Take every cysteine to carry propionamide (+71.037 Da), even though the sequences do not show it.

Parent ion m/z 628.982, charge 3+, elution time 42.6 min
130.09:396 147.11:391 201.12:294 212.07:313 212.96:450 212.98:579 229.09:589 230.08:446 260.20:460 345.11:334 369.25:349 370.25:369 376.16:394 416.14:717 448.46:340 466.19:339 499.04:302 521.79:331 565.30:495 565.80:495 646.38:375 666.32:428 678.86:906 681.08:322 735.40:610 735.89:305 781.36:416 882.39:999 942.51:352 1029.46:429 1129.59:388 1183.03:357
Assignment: ADNDIGAVSTTGHGESILK
Probability correct: 90%
Elemental formula: C78H129N23O31 | Monoisotopic mass: 1883.9225 Da | Share of listed intensity explained: 41% | Bond coverage: 7 of 18 | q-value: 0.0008 | Protein's organism: Bos taurus | Observed mass: 1883.924 Da | Specificity: one end was not made by the enzyme
Fragment annotation: 130.09 = y1-NH3, 147.11 = y1, 260.20 = y2, 345.11 = DND internal, 416.14 = b4, 521.79 = y10^2, 565.30 = y11^2, 565.80 = y11^2+i, 646.38 = y6, 678.86 = y14^2, 735.40 = y15^2, 1129.59 = y11

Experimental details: Derived from Bos taurus. Conditions of this sample: strain: German Holstein; material: kidney cortex and medulla; medium: total mixed ration, 15% crude protein. Digestion was done with trypsin. Analysis was carried out on Q Exactive HF.